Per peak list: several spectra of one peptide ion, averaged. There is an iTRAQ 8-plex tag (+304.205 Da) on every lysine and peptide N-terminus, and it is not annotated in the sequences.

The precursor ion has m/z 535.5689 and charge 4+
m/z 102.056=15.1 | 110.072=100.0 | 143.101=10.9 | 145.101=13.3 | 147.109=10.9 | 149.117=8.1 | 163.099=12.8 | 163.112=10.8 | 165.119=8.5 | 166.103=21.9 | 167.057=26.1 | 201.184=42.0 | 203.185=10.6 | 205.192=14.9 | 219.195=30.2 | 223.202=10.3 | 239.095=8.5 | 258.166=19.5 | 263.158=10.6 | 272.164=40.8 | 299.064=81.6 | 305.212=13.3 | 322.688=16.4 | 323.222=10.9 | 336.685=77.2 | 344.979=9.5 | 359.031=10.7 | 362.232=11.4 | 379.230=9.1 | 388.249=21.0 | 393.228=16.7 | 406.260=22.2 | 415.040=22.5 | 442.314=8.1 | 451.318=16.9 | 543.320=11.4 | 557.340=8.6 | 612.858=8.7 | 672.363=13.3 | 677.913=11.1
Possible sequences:
#1 THEILQDDKK (confident)
Modifications: only the fixed ones
Formula: C73[13C]21H159N24[15N]3O28
Calculated mass: 2138.2463 Da
Intensity explained: 45%
Bond coverage: 7 of 9
Protein: Dimethyl sulfoxide reductase DmsA (dmsA, P18775)
Residues: 496-505
Organism: Escherichia coli
Ion assignments: 451.318 y1 +K | 442.314 y2 2+ +K | 557.340 y4 2+ +DD | 677.913 y6 2+ +LQ | 406.260 b1 +T | 543.320 b2 +H | 272.164 b2 2+ | 672.363 b3 +E | 336.685 b3 2+ | 393.228 b4 2+ +I | 612.858 y5-NH3 2+ | 263.158 b2-H2O 2+ | 102.056 immonium E | 110.072 immonium H | 305.212 tag ion

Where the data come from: Organism of origin: Escherichia coli. Fragmentation was done with HCD.